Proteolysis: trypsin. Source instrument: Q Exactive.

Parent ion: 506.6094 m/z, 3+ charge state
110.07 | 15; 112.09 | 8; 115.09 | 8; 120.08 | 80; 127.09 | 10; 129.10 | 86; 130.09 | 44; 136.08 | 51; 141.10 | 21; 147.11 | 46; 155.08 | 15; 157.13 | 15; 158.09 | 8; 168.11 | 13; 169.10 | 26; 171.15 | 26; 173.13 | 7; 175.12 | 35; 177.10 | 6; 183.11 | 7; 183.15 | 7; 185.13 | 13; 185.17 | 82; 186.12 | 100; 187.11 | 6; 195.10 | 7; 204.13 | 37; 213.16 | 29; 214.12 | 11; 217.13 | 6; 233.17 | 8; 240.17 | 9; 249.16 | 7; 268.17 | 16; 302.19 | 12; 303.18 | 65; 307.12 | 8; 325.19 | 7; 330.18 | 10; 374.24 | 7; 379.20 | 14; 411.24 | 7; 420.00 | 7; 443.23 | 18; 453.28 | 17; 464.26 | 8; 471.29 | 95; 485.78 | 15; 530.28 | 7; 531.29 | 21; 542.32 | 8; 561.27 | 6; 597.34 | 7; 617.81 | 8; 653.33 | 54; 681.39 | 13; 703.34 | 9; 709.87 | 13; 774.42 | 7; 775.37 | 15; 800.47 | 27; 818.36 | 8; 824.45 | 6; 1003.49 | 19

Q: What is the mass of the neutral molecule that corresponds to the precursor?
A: The m/z less the proton mass (1.00728), all multiplied by 3, is 1516.806 Da.

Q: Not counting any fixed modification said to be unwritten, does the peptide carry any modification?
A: Nope.

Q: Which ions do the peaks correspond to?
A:
112.09 imm(R-NH3)
120.08 imm(F)
158.09 y1-NH3
175.12 y1
185.17 a2
213.16 b2
303.18 y3
531.29 y5
561.27 y10(2+)
617.81 y11(2+)
653.33 y12(2+)
703.34 y7
709.87 y13(2+)
818.36 y8

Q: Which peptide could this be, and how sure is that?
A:
1. VLALFRDGDLDGAR 99%

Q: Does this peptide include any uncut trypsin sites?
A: Yes; the enzyme missed 1, after R6.

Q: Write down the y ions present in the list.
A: y1, y3, y5, y7, y8, y10, y11, y12 and y13.

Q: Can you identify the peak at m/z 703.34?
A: m/z: 703.34 | Ion: y7 | Description: the last 7 residues (GDLDGAR), charge 1+

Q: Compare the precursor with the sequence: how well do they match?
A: m/z calculated: 506.6072. Resulting error: +4.3 ppm.